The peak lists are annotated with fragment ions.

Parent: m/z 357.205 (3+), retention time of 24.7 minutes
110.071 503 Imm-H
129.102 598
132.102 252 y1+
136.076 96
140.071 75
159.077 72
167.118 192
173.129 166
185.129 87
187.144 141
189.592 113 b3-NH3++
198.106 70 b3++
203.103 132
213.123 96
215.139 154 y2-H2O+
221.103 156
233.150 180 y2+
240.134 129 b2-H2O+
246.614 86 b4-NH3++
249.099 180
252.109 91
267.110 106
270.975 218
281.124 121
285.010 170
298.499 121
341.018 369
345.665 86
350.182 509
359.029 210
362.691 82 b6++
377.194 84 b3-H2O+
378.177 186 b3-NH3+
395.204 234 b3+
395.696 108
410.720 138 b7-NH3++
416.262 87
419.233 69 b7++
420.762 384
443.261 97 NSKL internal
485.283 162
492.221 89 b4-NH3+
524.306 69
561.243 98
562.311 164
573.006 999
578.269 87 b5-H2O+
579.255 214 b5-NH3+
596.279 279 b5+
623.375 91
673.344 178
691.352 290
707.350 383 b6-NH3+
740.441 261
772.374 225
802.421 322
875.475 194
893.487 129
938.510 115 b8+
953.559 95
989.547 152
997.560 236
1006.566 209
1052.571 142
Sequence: KEHNSKLTI (prob. 99%)
PTMs: none; Molecular formula: C46H80N14O15; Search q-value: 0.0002; Precursor neutral mass: 1068.593 Da; Residues the ladder does not order: K1-H3, N4-S5

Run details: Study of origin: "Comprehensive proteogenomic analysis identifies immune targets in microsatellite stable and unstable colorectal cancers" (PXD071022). The sample comes from Homo sapiens. The sample: material: primary tumor tissue (large intestine); clinical group: mucinous adenocarcinoma; extract: HLA class I peptides (W6/32 immunoprecipitation). Take into account that no protease digestion was applied to these peptides. Spectrometer: Orbitrap Ascend.